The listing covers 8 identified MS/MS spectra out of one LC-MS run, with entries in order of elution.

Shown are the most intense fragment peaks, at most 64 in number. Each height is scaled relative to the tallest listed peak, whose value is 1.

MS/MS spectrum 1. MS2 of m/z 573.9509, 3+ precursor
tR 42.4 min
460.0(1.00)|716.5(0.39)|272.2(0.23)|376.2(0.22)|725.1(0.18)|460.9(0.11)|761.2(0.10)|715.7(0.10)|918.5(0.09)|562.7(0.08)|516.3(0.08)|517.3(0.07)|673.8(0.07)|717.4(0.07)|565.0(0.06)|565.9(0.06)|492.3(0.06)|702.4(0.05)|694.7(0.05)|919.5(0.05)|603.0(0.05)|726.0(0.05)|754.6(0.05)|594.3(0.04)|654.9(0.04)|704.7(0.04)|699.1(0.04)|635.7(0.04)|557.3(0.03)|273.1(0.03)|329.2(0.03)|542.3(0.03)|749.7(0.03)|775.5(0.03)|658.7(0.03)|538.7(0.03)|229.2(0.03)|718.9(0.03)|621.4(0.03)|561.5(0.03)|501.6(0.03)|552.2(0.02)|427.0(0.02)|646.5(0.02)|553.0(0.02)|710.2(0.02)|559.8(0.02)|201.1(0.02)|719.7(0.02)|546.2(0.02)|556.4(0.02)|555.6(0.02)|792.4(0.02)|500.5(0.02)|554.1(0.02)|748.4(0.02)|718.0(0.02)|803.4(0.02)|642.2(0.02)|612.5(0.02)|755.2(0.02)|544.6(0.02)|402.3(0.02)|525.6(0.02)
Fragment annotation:
272.2,y2
725.1,b12(2+)
715.7,b12-H2O(2+)
516.3,y4
702.4,y5
603.0,b10(2+)
754.6,y12(2+)
Likeliest peptide: VIDRTSMNTWEDPR (confidence 0.90)
Modified residues: none | Theoretical neutral mass: 1718.8046 Da | Precursor error: +15.2 ppm | Residues the ladder does not order: V1-I2, D3-T9, E11-D12, P13-R14

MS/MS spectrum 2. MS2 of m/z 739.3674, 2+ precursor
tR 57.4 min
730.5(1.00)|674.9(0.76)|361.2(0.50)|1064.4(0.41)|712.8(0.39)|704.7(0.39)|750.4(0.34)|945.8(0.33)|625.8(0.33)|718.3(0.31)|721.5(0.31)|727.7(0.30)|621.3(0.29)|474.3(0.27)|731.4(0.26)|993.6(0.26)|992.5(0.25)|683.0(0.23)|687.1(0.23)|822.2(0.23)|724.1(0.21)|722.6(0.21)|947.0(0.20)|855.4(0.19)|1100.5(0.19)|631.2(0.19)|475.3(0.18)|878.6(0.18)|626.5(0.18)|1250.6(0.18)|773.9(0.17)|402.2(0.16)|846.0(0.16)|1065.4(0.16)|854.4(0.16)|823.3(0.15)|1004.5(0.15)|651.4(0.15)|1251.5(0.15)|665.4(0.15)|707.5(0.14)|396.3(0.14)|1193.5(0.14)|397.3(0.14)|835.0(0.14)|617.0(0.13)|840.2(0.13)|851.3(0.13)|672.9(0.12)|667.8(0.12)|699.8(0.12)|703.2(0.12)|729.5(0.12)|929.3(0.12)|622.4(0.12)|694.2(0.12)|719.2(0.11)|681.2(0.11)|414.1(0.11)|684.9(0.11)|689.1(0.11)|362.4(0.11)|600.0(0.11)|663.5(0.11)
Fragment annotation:
730.5,precursor-H2O(2+)
361.2,y2
1064.4,y8
750.4,y5
625.8,y10(2+)
621.3,y4
474.3,y3
683.0,y11(2+)
1100.5,b10-NH3
878.6,y6
1250.6,y10
1065.4,y8 isotope
1004.5,b9
1251.5,y10 isotope
396.3,b4-H2O
1193.5,y9
622.4,y4 isotope
414.1,b4
362.4,y2 isotope
Likeliest peptide: INGEGEQEFIWR (confidence 0.99)
Modified residues: none | Theoretical neutral mass: 1476.6997 Da | Precursor error: +13.9 ppm | Residues the ladder does not order: G5-E6, W11-R12

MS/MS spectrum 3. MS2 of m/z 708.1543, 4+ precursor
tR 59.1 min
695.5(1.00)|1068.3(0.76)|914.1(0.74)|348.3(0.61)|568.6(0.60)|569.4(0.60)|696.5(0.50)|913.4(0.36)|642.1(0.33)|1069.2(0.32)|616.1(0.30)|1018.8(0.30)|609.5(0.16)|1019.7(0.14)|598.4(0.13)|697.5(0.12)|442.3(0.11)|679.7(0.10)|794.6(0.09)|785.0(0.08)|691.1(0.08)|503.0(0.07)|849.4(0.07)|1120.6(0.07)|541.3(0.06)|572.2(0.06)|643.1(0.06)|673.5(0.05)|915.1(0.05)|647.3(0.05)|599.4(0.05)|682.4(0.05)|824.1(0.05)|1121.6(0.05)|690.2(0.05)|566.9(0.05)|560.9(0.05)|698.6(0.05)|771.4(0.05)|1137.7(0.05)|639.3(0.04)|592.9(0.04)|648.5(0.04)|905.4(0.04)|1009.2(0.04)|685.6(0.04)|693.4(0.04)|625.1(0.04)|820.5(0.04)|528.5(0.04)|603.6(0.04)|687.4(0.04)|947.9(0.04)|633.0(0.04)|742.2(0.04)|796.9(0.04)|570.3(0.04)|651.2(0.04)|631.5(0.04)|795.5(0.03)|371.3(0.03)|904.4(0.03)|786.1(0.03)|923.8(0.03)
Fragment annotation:
695.5,y7
1068.3,b20(2+)
348.3,y7(2+)
696.5,y7 isotope
913.4,b17(2+)
642.1,b18(3+) or b13(2+)
616.1,y17(3+)
1018.8,b19(2+)
609.5,b17(3+)
598.4,y6
442.3,y4
679.7,b19(3+)
794.6,y8
785.0,b15(2+)
849.4,b16(2+)
541.3,y5
599.4,y6 isotope
639.3,b7-H2O
795.5,y8 isotope
371.3,y3
Likeliest peptide: KATNGQGLTLAEVEREQPLVPGVAVPR (confidence 0.99)
Modified residues: none | Theoretical neutral mass: 2828.5508 Da | Precursor error: +13.2 ppm | Residues the ladder does not order: K1-L10, A11-R15, P18-L19, V25-R27

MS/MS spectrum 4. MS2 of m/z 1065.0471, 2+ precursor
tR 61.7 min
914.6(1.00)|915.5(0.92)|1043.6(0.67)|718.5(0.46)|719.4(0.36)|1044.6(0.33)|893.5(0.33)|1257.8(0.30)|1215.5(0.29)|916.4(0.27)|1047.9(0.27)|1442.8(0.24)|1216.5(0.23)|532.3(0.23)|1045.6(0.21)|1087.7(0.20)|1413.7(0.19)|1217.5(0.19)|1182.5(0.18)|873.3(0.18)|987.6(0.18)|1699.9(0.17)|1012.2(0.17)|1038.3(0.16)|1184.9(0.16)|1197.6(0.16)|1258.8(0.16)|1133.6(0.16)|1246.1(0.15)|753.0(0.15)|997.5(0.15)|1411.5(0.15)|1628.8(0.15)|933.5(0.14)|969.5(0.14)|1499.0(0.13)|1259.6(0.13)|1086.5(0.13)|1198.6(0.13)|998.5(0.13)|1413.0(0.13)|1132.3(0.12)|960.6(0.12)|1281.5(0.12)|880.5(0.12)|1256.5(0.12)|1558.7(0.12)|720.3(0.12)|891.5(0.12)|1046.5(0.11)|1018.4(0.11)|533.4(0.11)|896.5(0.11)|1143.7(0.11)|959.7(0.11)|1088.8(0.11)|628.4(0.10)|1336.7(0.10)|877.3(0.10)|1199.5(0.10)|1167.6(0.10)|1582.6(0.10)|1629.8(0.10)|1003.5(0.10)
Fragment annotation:
914.6,y8
1043.6,y9
718.5,y6
1044.6,y9 isotope
1215.5,b12
1216.5,b12 isotope
532.3,y4
873.3,b9
987.6,b10
1197.6,b12-H2O
969.5,b10-H2O
1086.5,b11
1256.5,y11
533.4,y4 isotope
896.5,y8-H2O
Likeliest peptide: MTVVAADGQNVEPVSVDELR (confidence 0.90)
Modified residues: none | Theoretical neutral mass: 2128.0470 Da | Precursor error: +15.3 ppm | Residues the ladder does not order: M1-Q9, P13-V14, S15-V16, D17-R20

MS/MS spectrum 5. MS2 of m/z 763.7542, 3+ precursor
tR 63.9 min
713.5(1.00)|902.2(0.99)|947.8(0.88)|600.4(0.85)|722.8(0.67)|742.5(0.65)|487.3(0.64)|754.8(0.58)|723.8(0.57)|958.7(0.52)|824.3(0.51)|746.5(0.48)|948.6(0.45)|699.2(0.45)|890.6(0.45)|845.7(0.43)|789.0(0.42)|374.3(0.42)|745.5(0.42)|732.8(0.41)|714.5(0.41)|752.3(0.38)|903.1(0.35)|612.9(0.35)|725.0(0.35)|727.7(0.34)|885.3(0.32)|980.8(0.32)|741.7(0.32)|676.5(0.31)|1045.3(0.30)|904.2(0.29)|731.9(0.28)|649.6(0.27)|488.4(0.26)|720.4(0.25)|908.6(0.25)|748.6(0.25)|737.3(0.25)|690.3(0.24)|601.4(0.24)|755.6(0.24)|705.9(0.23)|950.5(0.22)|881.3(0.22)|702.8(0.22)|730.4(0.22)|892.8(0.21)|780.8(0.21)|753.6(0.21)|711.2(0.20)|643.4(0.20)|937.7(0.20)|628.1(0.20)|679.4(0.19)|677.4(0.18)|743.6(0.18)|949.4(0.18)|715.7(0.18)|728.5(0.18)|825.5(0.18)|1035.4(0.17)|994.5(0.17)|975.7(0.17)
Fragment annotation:
713.5,y6
902.2,b17(2+)
600.4,y5
487.3,y4
958.7,b18(2+)
824.3,y15(2+)
845.7,b16(2+)
789.0,b15(2+)
374.3,y3
732.8,b14(2+)
714.5,y6 isotope
980.8,y18(2+)
1045.3,y19(2+)
488.4,y4 isotope
601.4,y5 isotope
730.4,b7
643.4,b6
628.1,y11(2+)
994.5,b19(2+)
Likeliest peptide: SIEALESAM(+15.99)SGDKQILLLAQR (confidence 0.99)
Modified residues: oxidation on M9 | Theoretical neutral mass: 2288.2046 Da | Precursor error: +15.8 ppm | Residues the ladder does not order: S1-I2, A4-E6, A8-S10, G11-Q14, Q20-R21

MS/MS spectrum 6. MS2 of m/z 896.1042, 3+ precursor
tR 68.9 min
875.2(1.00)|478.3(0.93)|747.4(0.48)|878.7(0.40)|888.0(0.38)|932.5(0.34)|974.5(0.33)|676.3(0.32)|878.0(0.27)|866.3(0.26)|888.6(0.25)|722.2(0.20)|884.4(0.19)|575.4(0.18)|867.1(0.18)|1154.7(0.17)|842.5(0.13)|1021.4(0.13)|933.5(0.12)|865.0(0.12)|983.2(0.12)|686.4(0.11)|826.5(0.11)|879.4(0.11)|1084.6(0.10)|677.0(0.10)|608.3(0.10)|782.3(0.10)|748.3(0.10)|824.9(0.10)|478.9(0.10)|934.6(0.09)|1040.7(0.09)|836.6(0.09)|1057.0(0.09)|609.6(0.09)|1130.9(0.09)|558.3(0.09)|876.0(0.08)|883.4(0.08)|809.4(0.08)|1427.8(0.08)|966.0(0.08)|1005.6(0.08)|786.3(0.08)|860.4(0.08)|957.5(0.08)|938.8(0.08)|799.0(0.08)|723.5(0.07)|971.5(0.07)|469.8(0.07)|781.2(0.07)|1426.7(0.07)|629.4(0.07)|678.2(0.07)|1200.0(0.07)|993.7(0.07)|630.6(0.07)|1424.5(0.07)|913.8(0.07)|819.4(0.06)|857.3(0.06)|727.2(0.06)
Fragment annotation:
875.2,y9
747.4,y7
932.5,y10
676.3,y6
878.0,b15(2+)
722.2,b6
575.4,y5
842.5,b14(2+)
933.5,y10 isotope
983.2,y19(2+)
608.3,b5
748.3,y7 isotope
558.3,y5-NH3
876.0,y9 isotope
1426.7,b12
819.4,b7
857.3,y9-H2O
Likeliest peptide: LMYEANPM(+15.99)SFIIEQAGGAATNGTQR (confidence 0.90)
Modified residues: oxidation on M8 | Theoretical neutral mass: 2685.2527 Da | Precursor error: +14.2 ppm | Residues the ladder does not order: L1-A5, M8-I12, E13-Q14, G17-A18, N21-R25

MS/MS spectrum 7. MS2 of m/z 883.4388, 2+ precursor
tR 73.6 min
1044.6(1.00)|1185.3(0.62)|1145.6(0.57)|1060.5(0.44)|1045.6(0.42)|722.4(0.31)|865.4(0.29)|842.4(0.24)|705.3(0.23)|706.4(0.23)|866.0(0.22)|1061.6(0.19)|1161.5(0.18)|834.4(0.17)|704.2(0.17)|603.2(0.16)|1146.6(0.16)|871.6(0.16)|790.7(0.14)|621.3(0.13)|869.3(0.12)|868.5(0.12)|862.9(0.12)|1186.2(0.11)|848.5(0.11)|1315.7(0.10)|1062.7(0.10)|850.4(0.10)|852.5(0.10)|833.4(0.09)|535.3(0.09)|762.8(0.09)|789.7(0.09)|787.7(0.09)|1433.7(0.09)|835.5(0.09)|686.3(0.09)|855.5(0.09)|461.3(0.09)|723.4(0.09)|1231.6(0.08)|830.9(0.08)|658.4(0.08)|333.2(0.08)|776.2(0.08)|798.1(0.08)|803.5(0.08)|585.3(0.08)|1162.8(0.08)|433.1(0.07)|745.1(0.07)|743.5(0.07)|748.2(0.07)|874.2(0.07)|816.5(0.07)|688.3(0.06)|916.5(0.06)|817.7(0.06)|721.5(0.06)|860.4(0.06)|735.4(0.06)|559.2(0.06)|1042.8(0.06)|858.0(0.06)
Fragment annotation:
1044.6,y10
1145.6,y11
1045.6,y10 isotope
722.4,b7
705.3,y7
1061.6,b10
834.4,y8
1146.6,y11 isotope
621.3,b6
1315.7,y13
1062.7,b10 isotope
535.3,y5
1433.7,b14
835.5,y8 isotope
723.4,b7 isotope
1231.6,b12
658.4,y13(2+)
333.2,y3
433.1,b4-H2O
816.5,y8-H2O
Likeliest peptide: DTSM(+15.99)GLTPLEGLAMGTR (confidence 0.90)
Modified residues: oxidation on M4 | Theoretical neutral mass: 1764.8386 Da | Precursor error: +13.8 ppm | Residues the ladder does not order: D1-M4, G5-L6, P8-L9, G11-L12, A13-M14, G15-R17

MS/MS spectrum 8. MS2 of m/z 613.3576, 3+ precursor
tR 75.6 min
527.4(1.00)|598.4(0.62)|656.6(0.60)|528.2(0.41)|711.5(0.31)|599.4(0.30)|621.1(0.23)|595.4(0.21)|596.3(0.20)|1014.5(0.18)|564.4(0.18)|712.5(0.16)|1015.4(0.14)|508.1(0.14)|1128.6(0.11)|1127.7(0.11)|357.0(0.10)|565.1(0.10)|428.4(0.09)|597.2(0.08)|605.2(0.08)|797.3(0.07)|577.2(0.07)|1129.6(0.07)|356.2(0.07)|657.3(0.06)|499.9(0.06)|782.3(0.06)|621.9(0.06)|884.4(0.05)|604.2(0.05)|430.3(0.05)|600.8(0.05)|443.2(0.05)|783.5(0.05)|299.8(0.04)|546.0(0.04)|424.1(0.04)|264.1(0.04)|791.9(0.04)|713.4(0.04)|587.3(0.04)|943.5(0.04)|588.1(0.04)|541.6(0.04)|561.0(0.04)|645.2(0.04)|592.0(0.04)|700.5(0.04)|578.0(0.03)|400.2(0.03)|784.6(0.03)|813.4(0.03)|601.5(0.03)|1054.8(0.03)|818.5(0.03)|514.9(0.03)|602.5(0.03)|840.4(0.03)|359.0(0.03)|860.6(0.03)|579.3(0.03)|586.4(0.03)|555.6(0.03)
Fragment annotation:
527.4,y5
598.4,y6
656.6,b14(2+)
528.2,y5 isotope
711.5,y7
599.4,y6 isotope
621.1,b13(2+)
1014.5,b11
564.4,b12(2+)
712.5,y7 isotope
1015.4,b11 isotope
508.1,b11(2+)
1127.7,b12
428.4,b5
430.3,y4
943.5,b10
Likeliest peptide: SAVGLSDELAALIAPLAAR (confidence 0.99)
Modified residues: none | Theoretical neutral mass: 1837.0309 Da | Precursor error: +10.9 ppm | Residues the ladder does not order: S1-L5, S6-A10, L16-R19

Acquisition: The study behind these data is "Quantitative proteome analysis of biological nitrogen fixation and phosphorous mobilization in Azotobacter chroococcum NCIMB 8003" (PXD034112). Experimental condition: organism: Azotobacter chroococcum; strain: NCIMB 8003; material: cells. Digestion enzyme: trypsin. Spectra from Orbitrap Fusion, fragmentation method CID. Fragment m/z values are accurate only to about 0.5.